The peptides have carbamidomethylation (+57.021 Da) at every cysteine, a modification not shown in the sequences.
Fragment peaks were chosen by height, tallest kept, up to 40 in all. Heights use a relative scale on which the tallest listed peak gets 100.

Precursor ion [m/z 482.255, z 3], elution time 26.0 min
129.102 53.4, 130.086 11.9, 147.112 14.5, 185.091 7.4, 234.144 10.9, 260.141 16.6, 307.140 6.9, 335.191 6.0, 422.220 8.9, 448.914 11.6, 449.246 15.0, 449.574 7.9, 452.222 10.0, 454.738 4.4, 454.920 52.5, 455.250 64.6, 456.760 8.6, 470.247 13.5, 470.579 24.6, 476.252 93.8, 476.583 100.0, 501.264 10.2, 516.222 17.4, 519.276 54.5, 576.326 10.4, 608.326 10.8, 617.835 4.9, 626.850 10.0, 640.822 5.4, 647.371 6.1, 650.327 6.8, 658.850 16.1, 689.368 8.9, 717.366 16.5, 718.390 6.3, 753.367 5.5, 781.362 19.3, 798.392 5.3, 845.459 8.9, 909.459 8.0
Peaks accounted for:
mz,ion
147.112,y_1 +K
234.144,y_2 +S
335.191,y_3 +T
422.220,y_4 +S
519.276,y_5 +P
260.141,y_5++
647.371,y_6 +K
456.760,y_9++ +PPA
608.326,y_11++ +M(ox)R
658.850,y_12++ +T
798.392,b_7
129.102,y_1-H2O
130.086,y_1-NH3
501.264,y_5-H2O
576.326,y_11-CH4SO++
626.850,y_12-CH4SO++
516.222,b_4-NH3
307.140,b_5-NH3++
781.362,b_7-NH3
909.459,b_8-NH3
454.738,b_8-H2O++
640.822,b_12-H2O++
476.252,prec-H2O+++
476.583,prec-NH3+++
185.091,int PS
Matches:
- QTM(ox)RPPAKPSTSK: 99%
Elemental formula: C60H105N19O20S
Share of listed intensity explained: 67%
Cleavages seen: 9 of 12
Measured neutral mass: 1443.743 Da
Order not shown by the fragments: M3-R4, P5-A7

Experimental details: Origin (species): Homo sapiens. Peptides were fragmented with HCD.